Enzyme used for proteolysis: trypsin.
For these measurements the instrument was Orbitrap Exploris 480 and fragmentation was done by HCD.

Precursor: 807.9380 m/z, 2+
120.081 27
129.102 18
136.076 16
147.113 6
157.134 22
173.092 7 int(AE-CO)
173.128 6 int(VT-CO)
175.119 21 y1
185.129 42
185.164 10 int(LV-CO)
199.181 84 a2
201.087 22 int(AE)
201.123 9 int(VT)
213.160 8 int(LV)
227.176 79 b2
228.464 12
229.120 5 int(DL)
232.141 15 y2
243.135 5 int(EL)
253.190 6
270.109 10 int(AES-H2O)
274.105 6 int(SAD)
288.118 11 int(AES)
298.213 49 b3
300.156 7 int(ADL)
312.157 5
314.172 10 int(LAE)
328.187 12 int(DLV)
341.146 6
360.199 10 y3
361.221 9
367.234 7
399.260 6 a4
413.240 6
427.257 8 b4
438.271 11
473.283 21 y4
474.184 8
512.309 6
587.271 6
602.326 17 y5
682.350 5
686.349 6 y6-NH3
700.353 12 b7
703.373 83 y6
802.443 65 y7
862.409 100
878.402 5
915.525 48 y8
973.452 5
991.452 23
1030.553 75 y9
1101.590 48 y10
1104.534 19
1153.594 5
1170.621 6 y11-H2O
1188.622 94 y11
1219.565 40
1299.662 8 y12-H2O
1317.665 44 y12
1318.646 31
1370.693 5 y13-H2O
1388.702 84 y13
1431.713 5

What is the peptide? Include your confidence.
LLAESADLVTELQGR, very strong
Probably mixed in: AILVDLEPGTMDSVR (2+), giving b2 185.129, y3 361.221, b5 512.309, y8 862.409, y9 991.452, y10 1104.534, y11 1219.565, y13 1431.713